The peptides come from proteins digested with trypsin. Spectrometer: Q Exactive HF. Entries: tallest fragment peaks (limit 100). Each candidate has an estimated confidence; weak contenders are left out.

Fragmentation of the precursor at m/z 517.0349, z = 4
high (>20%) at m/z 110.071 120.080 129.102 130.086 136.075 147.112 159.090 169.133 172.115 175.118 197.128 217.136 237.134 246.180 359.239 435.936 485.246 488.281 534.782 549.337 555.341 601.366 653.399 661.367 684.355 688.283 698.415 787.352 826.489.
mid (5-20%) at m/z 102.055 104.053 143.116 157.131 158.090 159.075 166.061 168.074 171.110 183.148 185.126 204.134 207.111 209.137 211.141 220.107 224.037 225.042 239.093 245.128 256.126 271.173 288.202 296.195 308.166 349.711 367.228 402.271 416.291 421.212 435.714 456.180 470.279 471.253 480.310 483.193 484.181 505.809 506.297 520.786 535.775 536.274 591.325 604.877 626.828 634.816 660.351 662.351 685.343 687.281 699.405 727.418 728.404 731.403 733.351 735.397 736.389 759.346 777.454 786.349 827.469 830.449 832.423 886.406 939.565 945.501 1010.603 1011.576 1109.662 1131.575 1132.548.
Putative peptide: VHADLPHAQVIADPLEAIR (99%)
Modified residues: none; Calculated monoisotopic mass: 2064.1116 Da; Backbone bonds with an ion: 13 of 18
Fragment matches: 102.055 [imm. E]; 110.071 [imm. H]; 158.090 [y1-NH3]; 175.118 [y1]; 209.137 [a2]; 237.134 [b2]; 271.173 [y2-NH3]; 288.202 [y2]; 308.166 [b3]; 349.711 [y6(2+)]; 359.239 [y3]; 421.212 [b8(2+)]; 471.253 [y4-NH3]; 485.246 [b9(2+)]; 488.281 [y4]; 534.782 [b10(2+)]; 536.274 [b5]; 591.325 [b11(2+)]; 601.366 [y5]; 684.355 [b13(2+)]; 698.415 [y6]
Apparently also in the isolation window: MIPVVALVGRPNVGK [z=3] - 147.112 [y1]; 204.134 [y2]; 727.418 [y7]; 826.489 [y8]; 939.565 [y9]; 1010.603 [y10]